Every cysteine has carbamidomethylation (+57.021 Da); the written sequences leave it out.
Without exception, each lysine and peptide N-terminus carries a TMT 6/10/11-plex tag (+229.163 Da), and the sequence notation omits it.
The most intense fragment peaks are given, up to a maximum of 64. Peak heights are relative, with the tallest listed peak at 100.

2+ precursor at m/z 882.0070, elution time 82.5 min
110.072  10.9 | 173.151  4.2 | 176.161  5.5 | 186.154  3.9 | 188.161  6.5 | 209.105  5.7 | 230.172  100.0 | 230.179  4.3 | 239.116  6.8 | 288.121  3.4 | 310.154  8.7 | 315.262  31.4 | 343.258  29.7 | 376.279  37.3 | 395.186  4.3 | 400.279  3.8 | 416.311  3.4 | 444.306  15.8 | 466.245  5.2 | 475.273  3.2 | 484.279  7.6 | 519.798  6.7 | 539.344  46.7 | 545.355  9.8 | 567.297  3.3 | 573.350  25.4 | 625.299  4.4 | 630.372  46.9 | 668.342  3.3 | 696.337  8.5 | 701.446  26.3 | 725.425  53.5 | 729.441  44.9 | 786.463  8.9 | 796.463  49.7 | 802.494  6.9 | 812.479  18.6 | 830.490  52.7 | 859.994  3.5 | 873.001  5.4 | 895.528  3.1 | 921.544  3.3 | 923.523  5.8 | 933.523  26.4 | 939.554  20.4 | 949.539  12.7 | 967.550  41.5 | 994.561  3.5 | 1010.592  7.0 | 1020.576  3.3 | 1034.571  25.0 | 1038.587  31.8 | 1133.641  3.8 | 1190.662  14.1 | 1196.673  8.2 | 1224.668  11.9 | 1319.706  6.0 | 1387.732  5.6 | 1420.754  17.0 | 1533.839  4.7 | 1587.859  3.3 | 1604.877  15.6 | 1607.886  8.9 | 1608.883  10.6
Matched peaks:
376.279 → y1+
539.344 → y2+
725.425 → y3+
796.463 → y4+
933.523 → y5+
1034.571 → y6+
1133.641 → y7+
1190.662 → y8+
1319.706 → y9+
1420.754 → y10+
343.258 → b1+
444.306 → b2+
573.350 → b3+
630.372 → b4+
729.441 → b5+
830.490 → b6+
967.550 → b7+
484.279 → b7++
1038.587 → b8+
519.798 → b8++
1224.668 → b9+
1387.732 → b10+
812.479 → b6-H2O+
949.539 → b7-H2O+
475.273 → b7-H2O++
1020.576 → b8-H2O+
315.262 → a1+
416.311 → a2+
545.355 → a3+
701.446 → a5+
802.494 → a6+
939.554 → a7+
1010.592 → a8+
1196.673 → a9+
873.001 → prec-H2O++
209.105 → internal-HA
239.116 → internal-TH
288.121 → internal-TEG
310.154 → internal-THA
395.186 → internal-HAW
110.072 → immonium H
230.172 → intact tag
Sequences that fit:
- ITEGVTHAWYK (almost certain)
Intensity explained: 88%; Backbone bonds with an ion: 10 of 10; Protein match: Hydrogen:quinone oxidoreductase (Dhaf_2742, B8FWF6); Taxon: Desulfitobacterium hafniense; Neutral mass: 1761.999 Da

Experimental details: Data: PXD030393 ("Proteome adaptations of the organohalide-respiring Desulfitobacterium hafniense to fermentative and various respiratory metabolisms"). Organism(s): Desulfitobacterium hafniense DCB-2. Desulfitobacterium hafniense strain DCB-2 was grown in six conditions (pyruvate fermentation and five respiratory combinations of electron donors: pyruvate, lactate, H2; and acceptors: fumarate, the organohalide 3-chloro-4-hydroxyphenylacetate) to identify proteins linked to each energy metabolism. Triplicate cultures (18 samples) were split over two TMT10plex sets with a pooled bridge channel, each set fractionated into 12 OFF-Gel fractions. Recorded for this sample: strain: DCB-2; material: cells; extract: OFF-Gel peptide fraction; fraction: 09. Digestion: trypsin. The mass spectrometer used was Orbitrap Fusion Lumos, with HCD as the fragmentation method.